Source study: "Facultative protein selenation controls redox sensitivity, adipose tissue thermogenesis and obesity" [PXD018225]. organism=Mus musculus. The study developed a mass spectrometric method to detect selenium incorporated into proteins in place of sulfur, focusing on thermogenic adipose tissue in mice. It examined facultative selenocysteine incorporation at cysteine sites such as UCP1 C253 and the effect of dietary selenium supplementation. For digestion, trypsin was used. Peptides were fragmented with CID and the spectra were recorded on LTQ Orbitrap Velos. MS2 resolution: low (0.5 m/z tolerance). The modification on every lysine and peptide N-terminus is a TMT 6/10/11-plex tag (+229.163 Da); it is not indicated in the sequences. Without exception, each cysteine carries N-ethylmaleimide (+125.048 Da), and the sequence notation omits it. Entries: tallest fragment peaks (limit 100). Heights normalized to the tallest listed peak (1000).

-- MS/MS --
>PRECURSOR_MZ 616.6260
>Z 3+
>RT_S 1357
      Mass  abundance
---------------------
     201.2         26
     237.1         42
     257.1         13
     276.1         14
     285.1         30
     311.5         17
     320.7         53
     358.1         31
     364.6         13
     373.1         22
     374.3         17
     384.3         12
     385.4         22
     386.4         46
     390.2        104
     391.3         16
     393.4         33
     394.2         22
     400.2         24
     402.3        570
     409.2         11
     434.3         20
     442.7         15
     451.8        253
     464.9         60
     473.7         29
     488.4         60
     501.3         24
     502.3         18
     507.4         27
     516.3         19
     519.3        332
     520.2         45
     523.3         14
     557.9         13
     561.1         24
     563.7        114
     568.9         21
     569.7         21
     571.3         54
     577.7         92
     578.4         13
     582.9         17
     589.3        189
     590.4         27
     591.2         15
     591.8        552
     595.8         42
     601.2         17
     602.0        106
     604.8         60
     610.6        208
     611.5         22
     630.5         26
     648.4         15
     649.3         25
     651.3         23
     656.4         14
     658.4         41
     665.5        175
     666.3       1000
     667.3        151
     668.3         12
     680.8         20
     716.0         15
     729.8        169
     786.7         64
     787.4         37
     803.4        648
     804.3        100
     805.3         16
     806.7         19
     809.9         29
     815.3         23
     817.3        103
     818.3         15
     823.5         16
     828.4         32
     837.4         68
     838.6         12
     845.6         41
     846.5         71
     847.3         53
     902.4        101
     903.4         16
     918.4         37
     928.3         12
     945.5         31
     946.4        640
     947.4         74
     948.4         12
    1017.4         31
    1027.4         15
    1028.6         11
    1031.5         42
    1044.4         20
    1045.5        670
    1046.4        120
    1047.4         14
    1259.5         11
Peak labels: y3 +NTR 390.2, y4 +E 519.3, y5 +F 666.3, y6 +H 803.4, y6 2+ 402.3, y7 +V 902.4, y7 2+ 451.8, y8 +E 1031.5, y9 2+ +C 630.5, y10 2+ +T 680.8, b3 +GSN 488.4, b4 +T 589.3, b5 +C 817.3, b6 +E 946.4, b6 2+ 473.7, b7 +V 1045.5, b8 2+ +H 591.8, b9 2+ +F 665.5, b10 2+ +E 729.8, b12 2+ +NT 837.4, y3-NH3 373.1, y4-H2O 501.3, y5-NH3 649.3, b4-H2O 571.3, precursor-H2O 3+ 610.6, y3 13C 391.3, y4 13C 520.2, b4 13C 590.4, y5 13C 667.3, y6 13C 804.3, b5 13C 818.3, y7 13C 903.4, b6 13C 947.4, b7 13C 1046.4
Top hit: GSNTCEVHFENTR
Est. probability: 0.99
Other candidates: none
Formula: C74[13C]4H119N22[15N]O27S
Calculated mass: 1846.8471 Da
Bond coverage: 9 of 12
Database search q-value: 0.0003
From protein: Complex I assembly factor ACAD9, mitochondrial (Acad9, Q8JZN5)
Location: 271-283
Organism: Mus musculus
Neutral mass: 1846.856 Da